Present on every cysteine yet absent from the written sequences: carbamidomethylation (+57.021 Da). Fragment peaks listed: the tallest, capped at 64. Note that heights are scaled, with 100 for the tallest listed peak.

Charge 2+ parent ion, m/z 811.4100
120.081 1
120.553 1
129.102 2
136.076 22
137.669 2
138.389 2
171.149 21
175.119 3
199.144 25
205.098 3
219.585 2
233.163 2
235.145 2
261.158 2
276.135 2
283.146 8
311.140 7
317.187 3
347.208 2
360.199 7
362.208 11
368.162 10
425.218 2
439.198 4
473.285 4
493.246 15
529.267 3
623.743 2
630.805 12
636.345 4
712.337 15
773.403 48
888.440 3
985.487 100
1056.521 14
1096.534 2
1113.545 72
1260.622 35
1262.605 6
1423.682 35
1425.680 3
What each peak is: y8 (985.49), y10 (1113.55), y6 (773.40), y11 (1260.62), y12 (1423.68), b2 (199.14), Y immonium (136.08), a2 (171.15), y12^2 (712.34), y8^2 (493.25), y9 (1056.52), y11^2 (630.81), b3 (362.21), int YFG (368.16), int YF-CO (283.15), int YF (311.14), y3 (360.20), b11 (1262.61), y4 (473.29), int YFGA (439.20), y5 (636.35), int FG (205.10), y1 (175.12), y7 (888.44), y10-NH3 (1096.53), int FGA (276.14), F immonium (120.08)
Possible sequences:
1) VVYFGAPDHYLGQR - 99%
PTMs: none; Monoisotopic mass: 1620.8049 Da; Mass error: +0.4 ppm; Intensity explained: 94%; Cleavages seen: 11 of 13; From protein: LOW QUALITY PROTEIN: laminin subunit alpha (LOC113499980, A0A7E5W722); Position in protein: 1531-1544; Species: Trichoplusia ni

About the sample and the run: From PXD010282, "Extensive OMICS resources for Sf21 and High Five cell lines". Species in the dataset: Spodoptera frugiperda and Trichoplusia ni. The sample: strain: High Five; material: cells; extract: tryptic peptides, high pH reversed-phase prefractionated; method: MaxQuant Andromeda peak list, HCD FTMS. Proteins were digested with trypsin. Fragments with a clear isotope pattern were recalculated as singly charged ions.